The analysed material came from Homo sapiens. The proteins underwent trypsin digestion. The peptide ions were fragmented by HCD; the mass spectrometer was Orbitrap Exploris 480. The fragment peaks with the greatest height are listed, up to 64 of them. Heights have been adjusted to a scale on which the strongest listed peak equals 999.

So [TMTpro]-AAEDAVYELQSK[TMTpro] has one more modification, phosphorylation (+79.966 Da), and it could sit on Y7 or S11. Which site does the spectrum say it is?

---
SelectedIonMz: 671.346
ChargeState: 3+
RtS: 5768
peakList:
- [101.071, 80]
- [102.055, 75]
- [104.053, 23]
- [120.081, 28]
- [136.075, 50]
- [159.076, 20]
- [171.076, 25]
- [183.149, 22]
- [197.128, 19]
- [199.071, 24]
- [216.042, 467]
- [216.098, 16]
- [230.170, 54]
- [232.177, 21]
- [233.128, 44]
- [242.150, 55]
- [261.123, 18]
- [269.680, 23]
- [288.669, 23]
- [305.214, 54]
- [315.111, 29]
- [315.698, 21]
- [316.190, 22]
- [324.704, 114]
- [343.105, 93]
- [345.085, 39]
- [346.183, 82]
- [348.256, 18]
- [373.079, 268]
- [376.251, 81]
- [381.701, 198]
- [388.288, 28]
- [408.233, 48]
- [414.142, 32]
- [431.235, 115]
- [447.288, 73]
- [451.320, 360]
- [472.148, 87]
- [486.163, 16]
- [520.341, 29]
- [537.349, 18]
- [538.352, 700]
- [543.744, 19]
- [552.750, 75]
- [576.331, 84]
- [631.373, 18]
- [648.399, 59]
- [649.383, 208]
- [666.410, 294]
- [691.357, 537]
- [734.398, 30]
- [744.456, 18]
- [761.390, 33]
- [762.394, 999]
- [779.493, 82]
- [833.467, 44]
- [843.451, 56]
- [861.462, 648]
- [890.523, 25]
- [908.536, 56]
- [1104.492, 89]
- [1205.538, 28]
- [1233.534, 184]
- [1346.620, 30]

The peptide is [TMTpro]-AAEDAVY[Phospho]ELQSK[TMTpro]; the site is Y7. y2 at 538.352, y3 at 666.410 and b8 at 1233.534 can be explained by Y7 but not by S11.

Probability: 0.99
Fragment annotation:
101.071,Q immonium
102.055,E immonium
136.075,Y immonium
216.042,Y(ph) immonium
216.098,int. QS
242.150,int. LQ
269.680,y2²⁺
305.214,intact tag
315.111,int. VY[Phospho]-CO
324.704,y3-H2O²⁺
343.105,int. VY[Phospho]
345.085,int. Y[Phospho]E-CO
348.256,a1
373.079,int. Y[Phospho]E
376.251,b1
414.142,int. AVY[Phospho]
447.288,b2
451.320,y1
472.148,int. VY[Phospho]E
486.163,int. Y[Phospho]EL
520.341,y2-H2O
538.352,y2
576.331,b3
648.399,y3-H2O
649.383,y3-NH3
666.410,y3
691.357,b4
734.398,a5
762.394,b5
779.493,y4
833.467,a6
843.451,b6-H2O
861.462,b6
890.523,y5-H2O
908.536,y5
1104.492,b7
1205.538,a8
1233.534,b8
1346.620,b9